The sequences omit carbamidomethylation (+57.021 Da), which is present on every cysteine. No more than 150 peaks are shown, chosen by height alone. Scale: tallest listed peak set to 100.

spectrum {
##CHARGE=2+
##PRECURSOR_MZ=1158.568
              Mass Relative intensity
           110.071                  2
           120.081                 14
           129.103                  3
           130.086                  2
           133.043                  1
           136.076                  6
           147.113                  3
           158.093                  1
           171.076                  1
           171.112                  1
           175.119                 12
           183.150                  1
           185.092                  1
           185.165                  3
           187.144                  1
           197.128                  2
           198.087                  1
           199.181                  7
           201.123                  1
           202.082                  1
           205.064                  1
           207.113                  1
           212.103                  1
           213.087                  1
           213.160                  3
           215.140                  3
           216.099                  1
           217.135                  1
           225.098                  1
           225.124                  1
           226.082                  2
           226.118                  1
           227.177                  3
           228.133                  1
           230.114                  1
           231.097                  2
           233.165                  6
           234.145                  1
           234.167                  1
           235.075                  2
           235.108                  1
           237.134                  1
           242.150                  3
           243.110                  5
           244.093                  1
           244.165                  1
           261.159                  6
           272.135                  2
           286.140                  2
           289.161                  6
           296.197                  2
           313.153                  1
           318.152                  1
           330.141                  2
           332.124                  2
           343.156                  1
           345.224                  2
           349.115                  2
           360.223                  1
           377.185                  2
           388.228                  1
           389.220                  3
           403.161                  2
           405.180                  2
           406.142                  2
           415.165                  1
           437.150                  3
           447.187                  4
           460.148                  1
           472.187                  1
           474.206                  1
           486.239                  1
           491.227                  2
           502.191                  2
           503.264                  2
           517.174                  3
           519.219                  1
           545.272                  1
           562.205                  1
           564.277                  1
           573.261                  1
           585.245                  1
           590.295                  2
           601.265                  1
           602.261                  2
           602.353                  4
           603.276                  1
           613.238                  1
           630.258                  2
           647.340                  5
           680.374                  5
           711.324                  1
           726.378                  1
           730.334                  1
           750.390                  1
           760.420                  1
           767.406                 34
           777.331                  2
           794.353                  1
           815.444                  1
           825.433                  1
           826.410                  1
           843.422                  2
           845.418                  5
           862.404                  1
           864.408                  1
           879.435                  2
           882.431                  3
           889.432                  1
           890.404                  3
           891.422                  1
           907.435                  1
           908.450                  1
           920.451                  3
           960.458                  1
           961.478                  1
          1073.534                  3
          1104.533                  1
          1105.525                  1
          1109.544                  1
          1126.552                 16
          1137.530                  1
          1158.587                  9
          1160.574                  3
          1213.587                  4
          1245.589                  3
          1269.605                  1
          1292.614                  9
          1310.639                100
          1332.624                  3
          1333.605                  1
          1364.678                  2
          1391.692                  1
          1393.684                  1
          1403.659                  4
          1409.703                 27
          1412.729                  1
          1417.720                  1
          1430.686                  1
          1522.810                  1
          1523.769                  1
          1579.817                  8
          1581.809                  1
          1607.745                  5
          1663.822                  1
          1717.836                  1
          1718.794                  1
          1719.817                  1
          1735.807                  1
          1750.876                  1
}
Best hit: unknown

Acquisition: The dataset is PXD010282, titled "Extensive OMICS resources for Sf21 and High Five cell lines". Species in the dataset: Spodoptera frugiperda and Trichoplusia ni. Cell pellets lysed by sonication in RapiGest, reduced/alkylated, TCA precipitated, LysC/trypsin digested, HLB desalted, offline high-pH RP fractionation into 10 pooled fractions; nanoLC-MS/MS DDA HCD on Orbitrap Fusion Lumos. Recorded for this sample: strain: Sf21; material: cells; extract: tryptic peptides, high pH reversed-phase prefractionated; method: MaxQuant Andromeda peak list, HCD FTMS. For digestion, trypsin was used. Processing: isotope clusters collapsed and converted to charge 1; other peaks left as measured.